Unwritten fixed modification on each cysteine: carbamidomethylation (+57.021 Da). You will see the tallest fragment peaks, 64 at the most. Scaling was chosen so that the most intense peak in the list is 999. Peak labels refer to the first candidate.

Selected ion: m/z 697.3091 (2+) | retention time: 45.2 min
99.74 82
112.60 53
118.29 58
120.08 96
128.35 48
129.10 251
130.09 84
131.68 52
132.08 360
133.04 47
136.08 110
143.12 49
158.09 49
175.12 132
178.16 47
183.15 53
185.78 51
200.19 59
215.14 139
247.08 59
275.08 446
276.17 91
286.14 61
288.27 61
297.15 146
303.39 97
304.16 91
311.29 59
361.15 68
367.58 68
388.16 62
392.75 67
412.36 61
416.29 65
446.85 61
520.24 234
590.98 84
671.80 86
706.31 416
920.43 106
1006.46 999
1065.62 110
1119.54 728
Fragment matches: 175.12 (y1); 304.16 (y2); 520.24 (y4); 706.31 (y5); 1006.46 (y8); 1119.54 (y9); 275.08 (b2); 388.16 (b3); 158.09 (y1-NH3); 247.08 (a2); 361.15 (internal-CIS); 133.04 (imm. C(cam))
Candidate: NCISNVWSEER
Estimated probability: 99%
Mods: only the fixed ones; Formula: C57H88N18O21S; Monoisotopic mass: 1392.6092 Da; Mass error: -4.0 ppm; Backbone bonds with an ion: 6 of 10; Protein match: GPI ethanolamine phosphate transferase 2 (A0A3Q0KGQ9); Residues: 378-388; Protein's organism: Schistosoma mansoni; Measured neutral mass: 1392.604 Da

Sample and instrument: The sample was prepared from Schistosoma mansoni. The proteins had been digested by trypsin. What were the spectra measured on? Q Exactive HF.